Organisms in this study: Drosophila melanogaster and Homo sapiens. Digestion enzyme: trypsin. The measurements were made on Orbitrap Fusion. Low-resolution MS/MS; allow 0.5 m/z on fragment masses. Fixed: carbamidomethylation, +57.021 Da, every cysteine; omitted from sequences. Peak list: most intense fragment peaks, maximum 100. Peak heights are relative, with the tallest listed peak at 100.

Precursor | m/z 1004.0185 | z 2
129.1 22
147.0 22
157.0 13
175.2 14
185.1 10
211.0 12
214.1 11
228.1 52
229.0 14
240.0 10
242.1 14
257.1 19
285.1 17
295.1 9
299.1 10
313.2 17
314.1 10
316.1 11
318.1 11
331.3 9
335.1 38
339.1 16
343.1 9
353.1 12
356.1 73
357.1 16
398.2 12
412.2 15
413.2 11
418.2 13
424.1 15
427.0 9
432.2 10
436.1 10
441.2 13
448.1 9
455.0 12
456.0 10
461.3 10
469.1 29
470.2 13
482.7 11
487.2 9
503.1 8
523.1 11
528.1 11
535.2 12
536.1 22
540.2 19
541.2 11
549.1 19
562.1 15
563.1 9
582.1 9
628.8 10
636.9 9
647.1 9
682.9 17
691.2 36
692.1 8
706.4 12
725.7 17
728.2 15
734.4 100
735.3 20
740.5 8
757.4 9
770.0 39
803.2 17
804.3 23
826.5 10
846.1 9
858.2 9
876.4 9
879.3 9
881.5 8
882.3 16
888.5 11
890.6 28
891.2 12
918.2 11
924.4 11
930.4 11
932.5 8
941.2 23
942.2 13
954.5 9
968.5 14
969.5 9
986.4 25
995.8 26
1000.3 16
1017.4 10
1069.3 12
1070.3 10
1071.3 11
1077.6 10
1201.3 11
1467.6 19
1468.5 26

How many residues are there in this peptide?
17 amino acid residues.

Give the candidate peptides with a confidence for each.
VQQIAPGIMQHIEQVCR (confidence 0.99)

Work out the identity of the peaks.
[(157.0, "y(1)-H2O"), (175.2, "y(1)"), (211.0, "b(2)-NH3"), (228.1, "b(2)"), (335.1, "y(2)"), (339.1, "b(3)-NH3"), (356.1, "b(3)"), (357.1, "b(3) M+1"), (441.2, "a(4)"), (469.1, "b(4)"), (523.1, "b(5)-NH3"), (535.2, "y(8)^2"), (540.2, "b(5)"), (562.1, "y(4)"), (691.2, "y(5)"), (692.1, "y(5) M+1"), (734.4, "y(12)^2"), (770.0, "y(13)^2"), (804.3, "y(6)"), (826.5, "y(14)^2"), (890.6, "y(15)^2"), (941.2, "y(7)"), (942.2, "y(7) M+1"), (954.5, "y(16)^2"), (1069.3, "y(8)"), (1070.3, "y(8) M+1"), (1467.6, "y(12)")]

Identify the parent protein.
DnaJ-like-2, isoform A (Droj2, Q9VFV9, Drosophila melanogaster), residues 168 to 184.

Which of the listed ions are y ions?
y1, y2, y4, y5, y6, y7, y8, y12, y13, y14, y15 and y16.

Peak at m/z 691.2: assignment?
The annotation at m/z 691.2 is y(5), which stands for the last 5 residues (EQVCR), charge 1+.